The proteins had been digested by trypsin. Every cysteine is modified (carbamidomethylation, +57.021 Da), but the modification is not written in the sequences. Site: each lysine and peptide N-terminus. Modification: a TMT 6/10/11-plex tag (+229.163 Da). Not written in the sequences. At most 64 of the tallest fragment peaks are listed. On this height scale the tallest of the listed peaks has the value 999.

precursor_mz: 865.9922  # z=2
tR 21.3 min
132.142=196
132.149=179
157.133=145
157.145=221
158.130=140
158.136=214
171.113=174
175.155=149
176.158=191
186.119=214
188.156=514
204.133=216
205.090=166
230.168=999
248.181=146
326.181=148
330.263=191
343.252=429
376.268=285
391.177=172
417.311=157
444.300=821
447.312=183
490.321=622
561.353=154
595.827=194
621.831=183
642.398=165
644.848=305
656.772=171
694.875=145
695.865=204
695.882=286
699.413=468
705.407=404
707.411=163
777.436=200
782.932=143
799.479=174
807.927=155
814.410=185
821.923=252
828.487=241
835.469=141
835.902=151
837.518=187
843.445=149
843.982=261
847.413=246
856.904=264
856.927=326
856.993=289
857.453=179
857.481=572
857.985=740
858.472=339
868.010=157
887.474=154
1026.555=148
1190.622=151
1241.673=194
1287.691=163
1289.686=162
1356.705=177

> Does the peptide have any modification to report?
No modifications to list.

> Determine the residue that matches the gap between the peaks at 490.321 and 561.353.
The spacing of 71.032 matches alanine (A), whose residue mass is 71.037.

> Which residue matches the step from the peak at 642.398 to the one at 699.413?
The spacing comes out at 57.015. That corresponds to glycine (G), residue mass 57.021.

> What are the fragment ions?
- 490.321: y2 +NK
- 561.353: y3 +A
- 705.407: y5 +GS
- 1190.622: y10
- 595.827: y10++
- 1287.691: y11 +P
- 694.875: y12++ +T
- 343.252: b1 +L
- 444.300: b2 +T
- 642.398: b4 +PT
- 699.413: b5 +G
- 1241.673: b11
- 887.474: y7-NH3
- 856.993: parent-H2O++
- 857.481: parent-NH3++
- 230.168: intact tag
- 857.985: parent-NH3++ 13C

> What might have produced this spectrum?
#1 LTPTGQQAGSANK (near certain)

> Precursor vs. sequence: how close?
Error in ppm: -1.7 (calculated m/z 865.9937).

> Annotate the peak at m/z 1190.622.
mz=1190.622; ion=y10; description=the last 10 residues (TGQQAGSANK), charge 1+

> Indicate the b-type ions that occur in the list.
b1, b2, b4, b5 and b11.

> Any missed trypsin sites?
Missed cleavages: none.